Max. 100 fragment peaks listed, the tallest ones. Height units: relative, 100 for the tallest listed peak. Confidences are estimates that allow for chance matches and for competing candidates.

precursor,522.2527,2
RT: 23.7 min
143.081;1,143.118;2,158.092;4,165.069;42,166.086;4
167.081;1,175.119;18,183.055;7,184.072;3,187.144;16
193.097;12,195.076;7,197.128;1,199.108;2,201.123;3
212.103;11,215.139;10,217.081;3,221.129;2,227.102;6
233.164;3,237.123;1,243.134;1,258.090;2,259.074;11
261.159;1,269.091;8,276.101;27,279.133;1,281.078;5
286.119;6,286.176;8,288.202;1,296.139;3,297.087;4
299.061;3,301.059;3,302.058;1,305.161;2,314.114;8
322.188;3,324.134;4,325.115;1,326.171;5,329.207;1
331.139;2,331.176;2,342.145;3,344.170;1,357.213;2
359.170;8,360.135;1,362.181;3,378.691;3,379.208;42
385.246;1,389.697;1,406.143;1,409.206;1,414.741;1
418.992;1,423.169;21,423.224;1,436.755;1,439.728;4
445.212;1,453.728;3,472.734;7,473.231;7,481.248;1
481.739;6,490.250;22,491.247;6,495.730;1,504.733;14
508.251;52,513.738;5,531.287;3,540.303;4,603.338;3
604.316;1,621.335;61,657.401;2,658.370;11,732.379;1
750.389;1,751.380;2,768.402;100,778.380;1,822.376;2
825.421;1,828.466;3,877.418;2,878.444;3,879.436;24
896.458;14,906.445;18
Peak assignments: y1 = 175.119; y2 = 322.188; y3 = 379.208; y4 = 508.251; y5 = 621.335; y6 = 768.402; y7 = 896.458; b2 = 276.101; b3 = 423.169; y1-NH3 = 158.092; y2-NH3 = 305.161; y3-NH3 = 362.181; y6-H2O = 750.389; y6-NH3 = 751.380; y7-H2O = 878.444; y7-NH3 = 879.436; y7-H2O^2+ = 439.728; b2-CH4SO = 212.103; b2-H2O = 258.090; b2-NH3 = 259.074; b3-CH4SO = 359.170; b3-NH3 = 406.143; prec-CH4SO^2+ = 490.250; prec-NH3^2+ = 513.738; LE-CO internal = 215.139; FL-CO internal = 233.164; LE internal = 243.134; FL internal = 261.159
Proposed peptides:
#1 M[+15.9949]QFLEGFR | 99%
Mods: oxidation on M1
Elemental formula: C47H70N12O13S
Calculated mass: 1042.4906 Da
Precursor mass error: +0.2 ppm
Share of listed intensity explained: 61%
Cleavages seen: 7 of 7
Protein match: E3 ubiquitin-protein ligase UBR1 (UBR1, Q8IWV7)
Species: Homo sapiens
Precursor neutral mass: 1042.491 Da
Order not fixed by the main ion series: none

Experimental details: The analysed material came from Homo sapiens. Conditions of this sample: run type: fraction series; strain: Jurkat; material: cell lysate; extract: ubiquitinated peptides (COFRADIC enrichment); method: Q Exactive. Protease: trypsin. The data were collected using HCD fragmentation.